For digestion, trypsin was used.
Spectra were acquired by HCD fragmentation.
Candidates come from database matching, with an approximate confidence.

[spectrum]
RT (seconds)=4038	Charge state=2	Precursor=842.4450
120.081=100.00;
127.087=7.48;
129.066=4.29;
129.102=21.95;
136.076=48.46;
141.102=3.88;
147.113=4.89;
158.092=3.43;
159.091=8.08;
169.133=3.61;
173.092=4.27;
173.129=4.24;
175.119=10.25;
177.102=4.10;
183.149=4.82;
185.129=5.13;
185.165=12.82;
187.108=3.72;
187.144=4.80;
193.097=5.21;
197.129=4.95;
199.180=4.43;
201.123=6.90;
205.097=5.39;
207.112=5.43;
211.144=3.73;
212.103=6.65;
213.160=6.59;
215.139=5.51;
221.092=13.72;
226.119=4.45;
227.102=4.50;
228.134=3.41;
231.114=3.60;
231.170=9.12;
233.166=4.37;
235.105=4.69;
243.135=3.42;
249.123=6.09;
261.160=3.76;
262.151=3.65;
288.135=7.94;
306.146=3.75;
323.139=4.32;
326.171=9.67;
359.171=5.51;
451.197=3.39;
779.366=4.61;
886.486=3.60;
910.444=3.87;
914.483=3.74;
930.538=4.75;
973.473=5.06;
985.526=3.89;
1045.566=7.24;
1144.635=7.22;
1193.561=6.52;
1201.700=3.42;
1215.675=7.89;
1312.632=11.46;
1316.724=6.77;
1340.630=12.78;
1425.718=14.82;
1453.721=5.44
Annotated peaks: y2+ = 231.170, y8+ = 930.538, y9+ = 1045.566, y10+ = 1144.635, y11+ = 1215.675, y12+ = 1316.724, b2+ = 221.092, b8+ = 910.444, b11+ = 1193.561, b12+ = 1340.630, b13+ = 1453.721, y2-H2O+ = 213.160, b4-H2O+ = 451.197, a2+ = 193.097, a12+ = 1312.632, a13+ = 1425.718, int. TA = 173.092, int. GF-CO = 177.102, int. GF = 205.097, int. PE = 227.102, int. FT-H2O = 231.114, int. FL-CO = 233.166, int. FT = 249.123, int. FL = 261.160, int. GFT-H2O = 288.135, int. GFT = 306.146, imm F = 120.081, imm Y = 136.076
Ranking:
#1 YGFTAVDRPEGFLVL [99%]
PTMs: none
Chemical formula: C80H118N18O22
Monoisotopic mass: 1682.8668 Da
Mass error: +5.1 ppm
Matched intensity: 61%
Bond coverage: 10 of 14
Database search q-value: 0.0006
Observed mass: 1682.875 Da